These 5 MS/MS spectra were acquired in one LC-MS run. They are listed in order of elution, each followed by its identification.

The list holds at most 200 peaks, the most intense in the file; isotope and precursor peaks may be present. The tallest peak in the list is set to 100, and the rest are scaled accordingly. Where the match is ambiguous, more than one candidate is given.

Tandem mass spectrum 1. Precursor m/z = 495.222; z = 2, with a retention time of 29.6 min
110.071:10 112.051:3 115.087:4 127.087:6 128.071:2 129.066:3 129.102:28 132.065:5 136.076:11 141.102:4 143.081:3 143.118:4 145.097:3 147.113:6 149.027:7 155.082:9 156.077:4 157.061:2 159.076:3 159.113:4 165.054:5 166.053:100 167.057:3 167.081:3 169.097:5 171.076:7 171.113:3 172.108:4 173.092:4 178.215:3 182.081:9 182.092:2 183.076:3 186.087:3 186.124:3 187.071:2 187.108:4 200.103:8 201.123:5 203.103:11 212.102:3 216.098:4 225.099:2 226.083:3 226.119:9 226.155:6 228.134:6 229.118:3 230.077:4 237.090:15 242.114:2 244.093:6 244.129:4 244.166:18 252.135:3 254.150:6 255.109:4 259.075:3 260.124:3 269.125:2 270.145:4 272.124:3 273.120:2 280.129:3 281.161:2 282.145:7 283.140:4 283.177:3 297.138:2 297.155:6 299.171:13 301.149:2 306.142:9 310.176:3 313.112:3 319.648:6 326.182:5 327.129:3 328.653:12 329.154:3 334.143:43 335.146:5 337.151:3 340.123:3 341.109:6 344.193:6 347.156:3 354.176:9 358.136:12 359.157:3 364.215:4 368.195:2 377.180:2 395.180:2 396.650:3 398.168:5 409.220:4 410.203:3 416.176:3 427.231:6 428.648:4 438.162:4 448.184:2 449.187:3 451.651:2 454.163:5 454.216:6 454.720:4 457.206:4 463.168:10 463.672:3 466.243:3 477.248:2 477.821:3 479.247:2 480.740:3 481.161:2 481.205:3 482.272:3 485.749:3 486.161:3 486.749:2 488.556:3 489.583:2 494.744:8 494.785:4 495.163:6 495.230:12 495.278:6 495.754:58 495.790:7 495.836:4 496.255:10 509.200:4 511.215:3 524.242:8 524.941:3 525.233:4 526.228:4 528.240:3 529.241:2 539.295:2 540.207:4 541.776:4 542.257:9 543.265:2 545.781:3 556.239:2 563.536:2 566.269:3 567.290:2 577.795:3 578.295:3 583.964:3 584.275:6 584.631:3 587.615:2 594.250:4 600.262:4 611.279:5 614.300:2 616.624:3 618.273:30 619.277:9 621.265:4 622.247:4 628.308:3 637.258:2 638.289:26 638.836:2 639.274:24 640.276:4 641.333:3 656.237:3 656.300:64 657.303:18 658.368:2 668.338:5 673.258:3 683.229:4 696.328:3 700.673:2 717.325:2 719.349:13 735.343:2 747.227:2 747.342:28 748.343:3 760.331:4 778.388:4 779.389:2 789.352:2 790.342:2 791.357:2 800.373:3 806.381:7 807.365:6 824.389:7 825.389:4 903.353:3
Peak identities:
166.05 → y1
237.09 → y2
334.14 → y3
448.18 → y4
790.34 → y7
200.10 → b2
299.17 → b3
427.23 → b4
542.26 → b5
656.30 → b6
824.39 → b8
173.09 → y2-64
270.15 → y3-64
673.26 → y6-18
182.09 → b2-18
183.08 → b2-17
281.16 → b3-18
282.15 → b3-17
409.22 → b4-18
410.20 → b4-17
524.24 → b5-18
525.23 → b5-17
638.29 → b6-18
639.27 → b6-17
735.34 → b7-18
806.38 → b8-18
807.37 → b8-17
172.11 → a2
628.31 → a6
141.10 → int PA-28
143.12 → int AV-28
169.10 → int PA
171.11 → int AV
212.10 → int NP
216.10 → int QD-28
228.13 → int VQ
230.08 → int DN
244.09 → int QD
283.14 → int NPA
327.13 → int DNP
358.14 → int QDN
398.17 → int DNPA
457.21 → int VQDN
167.06 → y1+i
335.15 → y3+i
543.27 → b5+i
640.28 → b6-17+i
657.30 → b6+i
825.39 → b8+i
Match: QAVQDNPAM[Oxidation]
Posterior probability: 99%

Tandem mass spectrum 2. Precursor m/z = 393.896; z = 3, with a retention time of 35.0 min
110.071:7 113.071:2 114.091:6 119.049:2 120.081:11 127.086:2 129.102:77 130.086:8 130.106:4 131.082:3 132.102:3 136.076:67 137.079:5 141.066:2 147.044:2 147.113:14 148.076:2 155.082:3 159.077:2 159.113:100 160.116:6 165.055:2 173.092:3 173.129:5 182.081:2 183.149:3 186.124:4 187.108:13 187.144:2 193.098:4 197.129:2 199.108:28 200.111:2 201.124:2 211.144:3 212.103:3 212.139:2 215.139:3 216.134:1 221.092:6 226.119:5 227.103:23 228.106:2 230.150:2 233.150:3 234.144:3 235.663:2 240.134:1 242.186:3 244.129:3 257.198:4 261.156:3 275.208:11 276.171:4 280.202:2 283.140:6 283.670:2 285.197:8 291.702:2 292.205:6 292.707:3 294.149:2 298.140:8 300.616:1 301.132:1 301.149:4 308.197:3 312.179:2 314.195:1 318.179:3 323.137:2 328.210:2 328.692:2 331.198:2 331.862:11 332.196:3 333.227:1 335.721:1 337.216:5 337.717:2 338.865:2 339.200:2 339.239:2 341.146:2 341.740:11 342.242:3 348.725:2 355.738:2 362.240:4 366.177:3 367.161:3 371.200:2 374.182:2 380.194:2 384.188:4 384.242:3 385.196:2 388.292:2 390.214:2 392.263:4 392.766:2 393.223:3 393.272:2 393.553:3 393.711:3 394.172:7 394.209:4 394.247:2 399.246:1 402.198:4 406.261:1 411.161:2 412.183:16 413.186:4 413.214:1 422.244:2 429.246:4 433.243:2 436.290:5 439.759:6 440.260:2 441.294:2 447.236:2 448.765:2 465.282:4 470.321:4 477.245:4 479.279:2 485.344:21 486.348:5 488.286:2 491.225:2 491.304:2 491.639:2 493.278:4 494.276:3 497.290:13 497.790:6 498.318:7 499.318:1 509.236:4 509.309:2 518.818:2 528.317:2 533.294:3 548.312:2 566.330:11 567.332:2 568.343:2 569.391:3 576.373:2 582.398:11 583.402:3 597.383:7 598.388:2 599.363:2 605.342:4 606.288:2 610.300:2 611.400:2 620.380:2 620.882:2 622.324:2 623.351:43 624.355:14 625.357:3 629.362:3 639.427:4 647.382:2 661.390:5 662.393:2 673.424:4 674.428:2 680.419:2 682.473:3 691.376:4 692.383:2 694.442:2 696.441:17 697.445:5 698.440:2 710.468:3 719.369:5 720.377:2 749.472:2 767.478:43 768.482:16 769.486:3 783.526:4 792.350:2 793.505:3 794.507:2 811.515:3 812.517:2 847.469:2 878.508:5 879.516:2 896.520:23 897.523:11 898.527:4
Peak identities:
147.11 → y1
275.21 → y2
388.29 → y3
485.34 → y4
582.40 → y5
291.70 → y5^2
696.44 → y7
348.73 → y7^2
767.48 → y8
384.24 → y8^2
896.52 → y9
448.77 → y9^2
497.29 → y10^2
331.86 → y10^3
187.11 → b2
129.10 → y1-18
130.09 → y1-17
257.20 → y2-18
878.51 → y9-18
439.76 → y9-18^2
488.29 → y10-18^2
159.11 → a2
212.10 → int GGP
283.14 → int AGGP
298.14 → int PEA
308.20 → int PPI
339.24 → int PIK
412.18 → int PEAGG
436.29 → int PPIK
509.24 → int PEAGGP
130.11 → y1-18+i
160.12 → a2+i
332.20 → y10^3+i
413.19 → int PEAGG+i
440.26 → y9-18^2+i
486.35 → y4+i
497.79 → y10^2+i
583.40 → y5+i
697.45 → y7+i
768.48 → y8+i
769.49 → y8+2i
879.52 → y9-18+i
897.52 → y9+i
898.53 → y9+2i
Match: SVPEAGGPPIKK
Posterior probability: 99%

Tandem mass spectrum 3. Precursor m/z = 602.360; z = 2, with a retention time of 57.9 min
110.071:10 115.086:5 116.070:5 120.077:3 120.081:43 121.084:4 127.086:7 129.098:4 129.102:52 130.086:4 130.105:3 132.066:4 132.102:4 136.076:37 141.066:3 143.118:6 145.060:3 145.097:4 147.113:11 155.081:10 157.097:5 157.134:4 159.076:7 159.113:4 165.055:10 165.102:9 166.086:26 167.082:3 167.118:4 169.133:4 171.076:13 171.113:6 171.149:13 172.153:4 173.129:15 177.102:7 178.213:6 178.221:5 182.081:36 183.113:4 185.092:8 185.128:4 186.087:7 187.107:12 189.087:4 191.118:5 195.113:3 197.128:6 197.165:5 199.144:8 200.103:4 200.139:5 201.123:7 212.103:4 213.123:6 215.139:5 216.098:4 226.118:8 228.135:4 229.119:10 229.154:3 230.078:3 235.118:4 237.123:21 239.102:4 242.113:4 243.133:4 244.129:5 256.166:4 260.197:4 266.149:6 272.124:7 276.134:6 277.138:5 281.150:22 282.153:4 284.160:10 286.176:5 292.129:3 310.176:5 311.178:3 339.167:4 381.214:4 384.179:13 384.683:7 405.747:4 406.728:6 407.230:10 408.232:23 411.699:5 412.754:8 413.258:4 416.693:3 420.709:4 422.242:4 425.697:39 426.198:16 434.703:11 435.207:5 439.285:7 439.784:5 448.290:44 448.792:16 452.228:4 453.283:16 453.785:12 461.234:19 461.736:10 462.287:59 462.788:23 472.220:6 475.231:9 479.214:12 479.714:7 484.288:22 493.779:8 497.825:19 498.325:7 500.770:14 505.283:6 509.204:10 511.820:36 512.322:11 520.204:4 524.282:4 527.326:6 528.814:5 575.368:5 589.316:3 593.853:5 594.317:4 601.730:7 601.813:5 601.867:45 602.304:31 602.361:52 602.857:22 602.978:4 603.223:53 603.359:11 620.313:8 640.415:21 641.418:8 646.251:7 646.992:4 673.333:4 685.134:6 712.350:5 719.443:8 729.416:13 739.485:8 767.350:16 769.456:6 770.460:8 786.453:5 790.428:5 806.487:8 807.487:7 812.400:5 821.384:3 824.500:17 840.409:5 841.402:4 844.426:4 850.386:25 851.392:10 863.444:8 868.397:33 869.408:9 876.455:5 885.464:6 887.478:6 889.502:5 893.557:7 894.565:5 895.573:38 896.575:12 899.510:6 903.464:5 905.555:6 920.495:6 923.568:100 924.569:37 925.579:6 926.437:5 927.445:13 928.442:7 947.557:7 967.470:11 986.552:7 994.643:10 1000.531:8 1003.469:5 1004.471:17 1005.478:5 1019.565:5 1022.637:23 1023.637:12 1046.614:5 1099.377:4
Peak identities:
182.08 → y1
281.15 → y2
527.33 → b4
640.42 → b5
824.50 → b7
412.75 → b7^2
923.57 → b8
462.29 → b8^2
1022.64 → b9
511.82 → b9^2
806.49 → b7-18
905.56 → b8-18
453.28 → b8-18^2
895.57 → a8
994.64 → a9
602.36 → precursor^2
266.15 → int PSV-18
284.16 → int PSV
286.18 → int SVV
512.32 → int LREI
136.08 → Y immonium
282.15 → y2+i
413.26 → b7^2+i
453.79 → b8-18^2+i
462.79 → b8^2+i
641.42 → b5+i
807.49 → b7-18+i
896.58 → a8+i
924.57 → b8+i
925.58 → b8+2i
1023.64 → b9+i
Match: KLREIPSVVY
Posterior probability: 99%

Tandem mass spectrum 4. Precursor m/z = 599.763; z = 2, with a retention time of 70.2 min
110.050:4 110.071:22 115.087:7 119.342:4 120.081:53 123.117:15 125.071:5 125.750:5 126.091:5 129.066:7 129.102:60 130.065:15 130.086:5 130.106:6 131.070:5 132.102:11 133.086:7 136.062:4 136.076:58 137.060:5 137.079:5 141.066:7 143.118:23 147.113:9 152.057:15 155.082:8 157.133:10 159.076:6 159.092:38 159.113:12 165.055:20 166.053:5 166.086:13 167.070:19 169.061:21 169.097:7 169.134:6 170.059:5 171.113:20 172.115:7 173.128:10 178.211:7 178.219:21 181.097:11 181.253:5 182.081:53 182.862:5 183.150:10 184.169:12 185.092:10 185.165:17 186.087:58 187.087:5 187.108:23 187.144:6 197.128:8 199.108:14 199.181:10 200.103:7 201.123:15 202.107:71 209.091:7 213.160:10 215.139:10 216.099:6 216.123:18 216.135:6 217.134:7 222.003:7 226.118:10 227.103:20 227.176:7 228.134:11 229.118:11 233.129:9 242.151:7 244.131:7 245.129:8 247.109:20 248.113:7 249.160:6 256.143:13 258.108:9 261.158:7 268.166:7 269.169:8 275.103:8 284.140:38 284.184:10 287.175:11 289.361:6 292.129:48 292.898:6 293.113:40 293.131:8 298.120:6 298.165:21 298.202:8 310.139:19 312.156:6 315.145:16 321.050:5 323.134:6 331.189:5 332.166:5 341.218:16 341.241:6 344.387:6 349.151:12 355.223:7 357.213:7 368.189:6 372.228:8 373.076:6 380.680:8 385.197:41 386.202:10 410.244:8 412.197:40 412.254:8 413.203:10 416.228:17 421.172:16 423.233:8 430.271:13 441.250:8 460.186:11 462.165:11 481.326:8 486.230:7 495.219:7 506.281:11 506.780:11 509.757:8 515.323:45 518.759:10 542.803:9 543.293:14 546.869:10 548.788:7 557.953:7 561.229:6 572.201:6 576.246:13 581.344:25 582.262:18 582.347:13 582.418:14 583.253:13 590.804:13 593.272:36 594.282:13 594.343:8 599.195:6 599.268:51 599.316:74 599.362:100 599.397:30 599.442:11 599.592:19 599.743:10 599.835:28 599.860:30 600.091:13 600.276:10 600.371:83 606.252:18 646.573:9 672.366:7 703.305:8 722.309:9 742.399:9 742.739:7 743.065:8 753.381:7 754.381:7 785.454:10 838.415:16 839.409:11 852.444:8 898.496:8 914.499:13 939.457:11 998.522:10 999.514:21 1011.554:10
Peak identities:
182.08 → y1
310.14 → y2
593.27 → y4
722.31 → y5
186.09 → b2
349.15 → b3
606.25 → b5
703.31 → b6
292.13 → y2-18
293.11 → y2-17
576.25 → y4-17
169.06 → b2-17
460.19 → b4-17
412.20 → int PWQ
421.17 → int YQE
136.08 → Y immonium
159.09 → W immonium
137.08 → Y immonium+i
293.13 → y2-18+i
Match: GQYQEPWQY
Posterior probability: 99%
Further peaks fit a co-eluting peptide: SVPEFPLSPPK, 2+, precursor 599.33. Ions: y1 147.11, b2 187.11, y3 341.22, b4 413.20, y7 785.45, y8 914.50, y9 1011.55

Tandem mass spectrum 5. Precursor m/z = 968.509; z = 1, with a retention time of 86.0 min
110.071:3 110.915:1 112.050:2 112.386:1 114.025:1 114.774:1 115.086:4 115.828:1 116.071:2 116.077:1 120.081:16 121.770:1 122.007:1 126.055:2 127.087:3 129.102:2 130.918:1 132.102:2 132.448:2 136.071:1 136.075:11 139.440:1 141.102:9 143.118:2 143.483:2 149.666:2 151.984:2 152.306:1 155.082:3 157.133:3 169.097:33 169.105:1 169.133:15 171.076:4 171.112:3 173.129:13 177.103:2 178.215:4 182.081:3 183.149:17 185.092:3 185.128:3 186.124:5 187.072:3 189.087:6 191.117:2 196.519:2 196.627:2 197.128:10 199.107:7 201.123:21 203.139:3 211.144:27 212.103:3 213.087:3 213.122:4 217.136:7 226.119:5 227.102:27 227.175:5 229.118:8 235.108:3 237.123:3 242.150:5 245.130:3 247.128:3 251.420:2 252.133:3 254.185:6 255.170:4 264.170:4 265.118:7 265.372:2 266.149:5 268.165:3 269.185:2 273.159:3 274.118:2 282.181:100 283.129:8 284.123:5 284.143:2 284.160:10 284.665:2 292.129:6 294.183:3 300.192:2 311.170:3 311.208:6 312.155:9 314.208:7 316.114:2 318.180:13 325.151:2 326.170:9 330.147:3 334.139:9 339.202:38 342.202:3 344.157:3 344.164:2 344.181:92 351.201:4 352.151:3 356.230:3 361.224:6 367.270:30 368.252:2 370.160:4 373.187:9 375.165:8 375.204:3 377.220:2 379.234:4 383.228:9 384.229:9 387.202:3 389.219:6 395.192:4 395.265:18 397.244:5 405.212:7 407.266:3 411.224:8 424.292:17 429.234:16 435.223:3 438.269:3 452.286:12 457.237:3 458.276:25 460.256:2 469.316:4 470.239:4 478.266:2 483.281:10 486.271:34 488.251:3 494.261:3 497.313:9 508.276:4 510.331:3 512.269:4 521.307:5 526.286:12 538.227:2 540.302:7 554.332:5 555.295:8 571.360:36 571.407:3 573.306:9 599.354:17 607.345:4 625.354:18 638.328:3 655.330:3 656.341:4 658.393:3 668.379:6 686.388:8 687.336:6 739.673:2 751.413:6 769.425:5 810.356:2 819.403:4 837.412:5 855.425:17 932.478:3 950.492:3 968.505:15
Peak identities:
182.08 → y1
283.13 → y2
370.16 → y3
687.34 → y6
855.43 → y8
211.14 → b2
282.18 → b3
395.27 → b4
452.29 → b5
599.35 → b6
686.39 → b7
265.12 → y2-18
352.15 → y3-18
837.41 → y8-18
668.38 → b7-18
769.43 → b8-18
183.15 → a2
254.19 → a3
367.27 → a4
424.29 → a5
571.36 → a6
658.39 → a7
950.49 → precursor-18
968.51 → precursor
242.15 → int ALG
274.12 → int GFS-18
292.13 → int GFS
318.18 → int LGF
339.20 → int PALG
389.22 → int ALGF
405.21 → int LGFS
486.27 → int PALGF
573.31 → int PALGFS
120.08 → F immonium
136.08 → Y immonium
Match: LPALGFSTY
Posterior probability: 99%

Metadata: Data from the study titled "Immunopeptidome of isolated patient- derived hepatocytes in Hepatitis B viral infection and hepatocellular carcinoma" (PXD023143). Sample organism: Homo sapiens. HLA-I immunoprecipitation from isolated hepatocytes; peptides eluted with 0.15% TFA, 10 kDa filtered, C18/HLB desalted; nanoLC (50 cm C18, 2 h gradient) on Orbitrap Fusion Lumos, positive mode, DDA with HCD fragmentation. Sample conditions: extract: HLA-I bound peptides (immunoprecipitation). Protease digestion: not performed. Fragment spectra were generated by HCD and measured on Orbitrap Fusion Lumos.